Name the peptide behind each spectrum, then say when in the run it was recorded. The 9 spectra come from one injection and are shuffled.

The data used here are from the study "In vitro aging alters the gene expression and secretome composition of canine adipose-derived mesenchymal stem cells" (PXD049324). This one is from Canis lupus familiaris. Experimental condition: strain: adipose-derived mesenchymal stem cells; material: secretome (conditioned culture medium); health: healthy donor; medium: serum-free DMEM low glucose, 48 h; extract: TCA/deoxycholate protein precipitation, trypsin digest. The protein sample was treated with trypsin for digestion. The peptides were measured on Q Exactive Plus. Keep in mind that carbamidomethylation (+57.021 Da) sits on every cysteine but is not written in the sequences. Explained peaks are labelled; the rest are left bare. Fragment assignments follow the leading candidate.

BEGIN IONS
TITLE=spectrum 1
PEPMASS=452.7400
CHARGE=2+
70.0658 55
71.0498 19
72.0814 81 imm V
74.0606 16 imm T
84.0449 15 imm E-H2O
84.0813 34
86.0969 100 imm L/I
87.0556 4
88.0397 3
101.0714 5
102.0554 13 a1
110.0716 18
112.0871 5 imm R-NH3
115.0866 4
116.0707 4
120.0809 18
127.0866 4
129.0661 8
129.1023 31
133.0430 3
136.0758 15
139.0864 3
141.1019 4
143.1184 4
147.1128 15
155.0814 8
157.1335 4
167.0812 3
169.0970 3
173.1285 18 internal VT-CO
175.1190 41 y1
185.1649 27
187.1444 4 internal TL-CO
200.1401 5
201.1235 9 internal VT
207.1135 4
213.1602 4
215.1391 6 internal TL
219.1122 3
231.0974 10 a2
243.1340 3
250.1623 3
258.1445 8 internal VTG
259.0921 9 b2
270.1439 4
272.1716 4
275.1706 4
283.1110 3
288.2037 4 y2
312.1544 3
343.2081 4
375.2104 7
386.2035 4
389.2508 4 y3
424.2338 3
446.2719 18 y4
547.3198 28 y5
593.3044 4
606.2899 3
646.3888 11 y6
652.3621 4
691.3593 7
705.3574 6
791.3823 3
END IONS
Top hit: EEVTGTLR
Confidence: almost certain, 99%
tR = 20.0 min

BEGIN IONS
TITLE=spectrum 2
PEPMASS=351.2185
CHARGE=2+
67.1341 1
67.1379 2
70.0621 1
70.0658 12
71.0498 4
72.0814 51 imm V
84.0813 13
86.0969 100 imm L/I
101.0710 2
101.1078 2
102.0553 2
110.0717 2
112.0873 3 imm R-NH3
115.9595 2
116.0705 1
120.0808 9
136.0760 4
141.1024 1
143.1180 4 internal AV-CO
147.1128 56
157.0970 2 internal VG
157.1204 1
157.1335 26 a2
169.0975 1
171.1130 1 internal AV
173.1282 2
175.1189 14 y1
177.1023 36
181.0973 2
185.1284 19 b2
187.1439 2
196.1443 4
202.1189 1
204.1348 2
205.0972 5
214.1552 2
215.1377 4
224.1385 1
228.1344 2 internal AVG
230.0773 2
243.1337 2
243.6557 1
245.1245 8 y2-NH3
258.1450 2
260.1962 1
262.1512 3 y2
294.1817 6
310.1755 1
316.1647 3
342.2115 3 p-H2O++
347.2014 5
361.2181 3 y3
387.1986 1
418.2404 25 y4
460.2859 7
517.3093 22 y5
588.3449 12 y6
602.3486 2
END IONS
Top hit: LAVGVSR
Confidence: almost certain, 99%
tR = 21.1 min

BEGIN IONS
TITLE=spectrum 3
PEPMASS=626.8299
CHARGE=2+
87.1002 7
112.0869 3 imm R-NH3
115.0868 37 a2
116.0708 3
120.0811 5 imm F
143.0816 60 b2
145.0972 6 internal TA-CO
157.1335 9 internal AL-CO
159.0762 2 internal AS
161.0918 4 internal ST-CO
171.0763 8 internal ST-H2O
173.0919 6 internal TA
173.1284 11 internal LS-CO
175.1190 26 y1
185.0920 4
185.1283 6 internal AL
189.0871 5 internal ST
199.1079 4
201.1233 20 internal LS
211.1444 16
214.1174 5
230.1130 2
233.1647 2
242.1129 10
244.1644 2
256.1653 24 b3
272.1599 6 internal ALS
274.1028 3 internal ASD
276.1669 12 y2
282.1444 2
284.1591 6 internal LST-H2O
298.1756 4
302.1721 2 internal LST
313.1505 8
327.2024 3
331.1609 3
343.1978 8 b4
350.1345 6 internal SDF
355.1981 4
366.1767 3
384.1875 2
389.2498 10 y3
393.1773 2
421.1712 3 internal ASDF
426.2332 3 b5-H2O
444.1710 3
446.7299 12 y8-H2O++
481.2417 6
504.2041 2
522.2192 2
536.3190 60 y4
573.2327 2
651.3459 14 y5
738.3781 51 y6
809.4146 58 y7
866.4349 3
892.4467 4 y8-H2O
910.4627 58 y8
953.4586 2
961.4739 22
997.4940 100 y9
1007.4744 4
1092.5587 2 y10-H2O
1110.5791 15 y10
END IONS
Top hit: AALSTASDFITR
Confidence: almost certain, 99%
tR = 39.4 min

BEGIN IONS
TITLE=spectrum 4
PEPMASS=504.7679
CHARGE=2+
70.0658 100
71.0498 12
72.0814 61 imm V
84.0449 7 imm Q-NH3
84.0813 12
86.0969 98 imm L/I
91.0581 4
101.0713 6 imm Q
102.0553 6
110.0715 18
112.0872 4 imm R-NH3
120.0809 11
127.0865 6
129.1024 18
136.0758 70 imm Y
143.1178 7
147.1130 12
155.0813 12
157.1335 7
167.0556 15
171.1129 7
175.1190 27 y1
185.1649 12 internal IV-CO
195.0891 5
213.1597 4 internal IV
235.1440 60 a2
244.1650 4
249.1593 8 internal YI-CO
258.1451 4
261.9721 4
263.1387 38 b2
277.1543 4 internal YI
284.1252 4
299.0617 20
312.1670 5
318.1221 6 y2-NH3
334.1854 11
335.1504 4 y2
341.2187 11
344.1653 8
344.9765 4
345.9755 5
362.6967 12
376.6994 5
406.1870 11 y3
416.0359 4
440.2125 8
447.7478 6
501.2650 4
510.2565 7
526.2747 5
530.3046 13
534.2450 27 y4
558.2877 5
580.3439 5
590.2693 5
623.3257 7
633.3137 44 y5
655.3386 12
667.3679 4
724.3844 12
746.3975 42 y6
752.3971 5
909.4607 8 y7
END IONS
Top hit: VYIVQACR
Confidence: almost certain, 99%
Probably co-isolated: LGLGHNQIR/2 at m/z 504.29, with 171.1129 [b2]; 341.2187 [b4]; 530.3046 [y4]; 667.3679 [y5]; 724.3844 [y6]
tR = 26.4 min

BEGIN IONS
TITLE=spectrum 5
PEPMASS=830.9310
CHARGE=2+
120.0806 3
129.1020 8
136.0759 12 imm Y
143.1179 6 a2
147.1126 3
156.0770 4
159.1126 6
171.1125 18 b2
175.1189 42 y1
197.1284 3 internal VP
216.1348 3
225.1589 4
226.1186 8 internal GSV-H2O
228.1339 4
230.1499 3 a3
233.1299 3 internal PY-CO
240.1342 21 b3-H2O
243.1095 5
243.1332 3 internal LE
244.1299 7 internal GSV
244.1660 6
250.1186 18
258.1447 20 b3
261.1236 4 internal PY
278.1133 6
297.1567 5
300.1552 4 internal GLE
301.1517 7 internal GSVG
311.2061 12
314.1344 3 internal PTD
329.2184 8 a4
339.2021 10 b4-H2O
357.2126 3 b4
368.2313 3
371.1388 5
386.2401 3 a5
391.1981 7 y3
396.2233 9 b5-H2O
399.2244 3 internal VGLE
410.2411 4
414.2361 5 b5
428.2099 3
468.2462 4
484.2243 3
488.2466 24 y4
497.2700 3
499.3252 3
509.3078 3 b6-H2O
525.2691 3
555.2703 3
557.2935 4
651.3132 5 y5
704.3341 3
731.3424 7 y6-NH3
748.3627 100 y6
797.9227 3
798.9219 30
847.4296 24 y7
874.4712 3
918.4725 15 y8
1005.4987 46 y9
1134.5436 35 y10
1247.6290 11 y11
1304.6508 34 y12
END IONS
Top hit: LGSVGLESAVPYPTDR
Confidence: almost certain, 99%
tR = 43.3 min

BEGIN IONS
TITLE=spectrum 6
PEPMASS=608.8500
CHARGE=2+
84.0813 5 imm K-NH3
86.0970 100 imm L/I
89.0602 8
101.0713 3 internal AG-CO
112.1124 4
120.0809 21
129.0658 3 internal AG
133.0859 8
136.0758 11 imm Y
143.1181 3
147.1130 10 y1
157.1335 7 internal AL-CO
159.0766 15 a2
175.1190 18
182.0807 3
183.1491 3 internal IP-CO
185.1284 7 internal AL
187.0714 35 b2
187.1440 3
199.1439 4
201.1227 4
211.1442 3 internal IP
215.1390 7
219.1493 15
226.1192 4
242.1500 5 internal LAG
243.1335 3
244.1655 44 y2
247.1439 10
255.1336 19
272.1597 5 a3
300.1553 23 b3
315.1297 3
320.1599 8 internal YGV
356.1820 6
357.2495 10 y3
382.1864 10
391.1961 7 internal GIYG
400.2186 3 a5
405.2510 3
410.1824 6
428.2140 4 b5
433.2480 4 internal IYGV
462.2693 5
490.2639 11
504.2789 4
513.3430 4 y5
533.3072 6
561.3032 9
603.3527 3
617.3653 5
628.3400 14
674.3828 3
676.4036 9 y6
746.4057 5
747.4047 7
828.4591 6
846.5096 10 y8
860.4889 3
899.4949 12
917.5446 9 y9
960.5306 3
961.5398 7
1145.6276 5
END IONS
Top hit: DALAGIYGVIPK
Confidence: almost certain, 99%
tR = 50.9 min

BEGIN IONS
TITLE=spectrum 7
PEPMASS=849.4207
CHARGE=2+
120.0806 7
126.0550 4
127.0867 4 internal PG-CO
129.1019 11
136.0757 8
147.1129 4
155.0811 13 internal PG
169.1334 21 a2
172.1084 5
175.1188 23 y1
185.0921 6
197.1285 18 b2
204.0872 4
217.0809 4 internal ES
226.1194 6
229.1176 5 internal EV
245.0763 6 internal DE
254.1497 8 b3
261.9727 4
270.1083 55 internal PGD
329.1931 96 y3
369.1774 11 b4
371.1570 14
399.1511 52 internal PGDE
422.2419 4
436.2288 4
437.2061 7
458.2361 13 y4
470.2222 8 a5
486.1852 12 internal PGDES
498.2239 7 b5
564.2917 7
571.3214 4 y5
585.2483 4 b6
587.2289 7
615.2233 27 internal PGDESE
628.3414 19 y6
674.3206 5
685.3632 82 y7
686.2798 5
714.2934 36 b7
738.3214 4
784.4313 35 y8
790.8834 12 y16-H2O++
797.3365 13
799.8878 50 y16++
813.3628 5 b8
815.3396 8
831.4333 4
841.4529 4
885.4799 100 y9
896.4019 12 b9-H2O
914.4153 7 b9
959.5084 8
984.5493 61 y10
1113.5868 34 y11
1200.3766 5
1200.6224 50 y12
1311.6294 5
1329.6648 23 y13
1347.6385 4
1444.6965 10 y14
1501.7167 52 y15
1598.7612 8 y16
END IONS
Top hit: VPGDESEVTVGGLEPGR
Confidence: almost certain, 99%
tR = 36.9 min

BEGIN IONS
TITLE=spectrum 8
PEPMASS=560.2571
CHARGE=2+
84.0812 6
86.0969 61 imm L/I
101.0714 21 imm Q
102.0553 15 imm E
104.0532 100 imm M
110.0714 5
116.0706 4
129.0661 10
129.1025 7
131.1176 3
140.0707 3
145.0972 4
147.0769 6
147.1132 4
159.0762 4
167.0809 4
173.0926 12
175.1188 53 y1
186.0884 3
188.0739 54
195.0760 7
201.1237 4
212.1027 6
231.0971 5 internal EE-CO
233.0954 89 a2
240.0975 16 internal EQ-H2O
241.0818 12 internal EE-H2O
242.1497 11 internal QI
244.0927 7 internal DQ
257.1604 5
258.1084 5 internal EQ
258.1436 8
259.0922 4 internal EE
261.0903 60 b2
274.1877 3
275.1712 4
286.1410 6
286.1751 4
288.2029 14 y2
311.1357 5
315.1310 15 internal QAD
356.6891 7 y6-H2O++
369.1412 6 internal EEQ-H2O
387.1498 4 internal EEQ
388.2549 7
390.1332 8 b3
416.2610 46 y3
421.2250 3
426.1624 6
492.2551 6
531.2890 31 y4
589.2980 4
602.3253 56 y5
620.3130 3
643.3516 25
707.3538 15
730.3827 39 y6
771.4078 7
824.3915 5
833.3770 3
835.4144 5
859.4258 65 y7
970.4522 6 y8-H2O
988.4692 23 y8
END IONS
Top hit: MEEQADQIR
Confidence: almost certain, 99%
tR = 18.7 min

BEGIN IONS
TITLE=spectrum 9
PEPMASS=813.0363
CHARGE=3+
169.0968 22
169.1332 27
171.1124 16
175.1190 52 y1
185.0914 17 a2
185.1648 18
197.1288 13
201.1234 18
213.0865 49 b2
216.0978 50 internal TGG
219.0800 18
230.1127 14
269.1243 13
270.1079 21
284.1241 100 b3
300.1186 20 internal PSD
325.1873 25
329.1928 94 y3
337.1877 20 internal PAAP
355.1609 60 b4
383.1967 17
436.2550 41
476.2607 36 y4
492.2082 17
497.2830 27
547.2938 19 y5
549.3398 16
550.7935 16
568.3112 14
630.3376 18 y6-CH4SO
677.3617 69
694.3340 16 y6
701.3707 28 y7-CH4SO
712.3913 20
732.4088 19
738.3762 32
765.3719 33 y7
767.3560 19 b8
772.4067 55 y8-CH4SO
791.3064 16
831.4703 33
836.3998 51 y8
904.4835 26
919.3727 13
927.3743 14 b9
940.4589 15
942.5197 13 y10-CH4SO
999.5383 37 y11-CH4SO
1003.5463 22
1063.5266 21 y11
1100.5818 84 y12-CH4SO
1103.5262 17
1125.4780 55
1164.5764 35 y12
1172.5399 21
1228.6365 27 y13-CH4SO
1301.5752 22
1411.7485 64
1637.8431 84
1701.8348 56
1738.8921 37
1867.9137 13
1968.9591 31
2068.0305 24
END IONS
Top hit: DPAAPSDICM(ox)AQTGGIAAM(ox)AFPGR
Confidence: almost certain, 99%
tR = 43.7 min